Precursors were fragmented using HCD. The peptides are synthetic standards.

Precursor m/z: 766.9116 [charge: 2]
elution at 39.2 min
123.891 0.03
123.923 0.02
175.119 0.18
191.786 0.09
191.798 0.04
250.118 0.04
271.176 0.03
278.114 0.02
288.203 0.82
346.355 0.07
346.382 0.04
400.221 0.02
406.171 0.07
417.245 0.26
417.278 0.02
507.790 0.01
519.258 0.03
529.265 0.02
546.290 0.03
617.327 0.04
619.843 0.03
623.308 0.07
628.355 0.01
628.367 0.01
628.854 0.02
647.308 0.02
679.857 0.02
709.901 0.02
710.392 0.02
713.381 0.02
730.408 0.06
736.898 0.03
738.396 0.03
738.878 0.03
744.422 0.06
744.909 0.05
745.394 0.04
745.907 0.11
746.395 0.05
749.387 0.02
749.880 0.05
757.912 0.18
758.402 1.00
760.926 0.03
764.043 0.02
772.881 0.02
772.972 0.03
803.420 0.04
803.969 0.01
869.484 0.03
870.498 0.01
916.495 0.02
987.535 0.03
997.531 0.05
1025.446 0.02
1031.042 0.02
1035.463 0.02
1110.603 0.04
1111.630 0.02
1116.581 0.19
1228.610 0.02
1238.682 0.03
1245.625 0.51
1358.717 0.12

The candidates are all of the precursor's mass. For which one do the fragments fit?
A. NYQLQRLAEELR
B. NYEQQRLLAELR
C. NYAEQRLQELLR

Chosen: A (NYQLQRLAEELR). A count of matched b and y ions gives 21 for A, 11 for B and 9 for C.

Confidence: high, 99%
Identified fragments:
y1	175.119
a2	250.118
y2-NH3	271.176
b2	278.114
y2	288.203
y3-NH3	400.221
b3	406.171
y3	417.245
y8 2+	507.790
b4	519.258
y4-NH3	529.265
y4	546.290
y5	617.327
y10-NH3 2+	619.843
b10 2+	623.308
y10 2+	628.355
y10 2+ isotope	628.854
b5	647.308
b11 2+	679.857
y11 2+	709.901
y6-NH3	713.381
y6	730.408
prec-H2O 2+	757.912
prec-NH3 2+	758.402
b6	803.420
y7-NH3	869.484
b7	916.495
b8	987.535
y8-NH3	997.531
b9	1116.581
b10-NH3	1228.610
y10-NH3	1238.682
b10	1245.625
b11	1358.717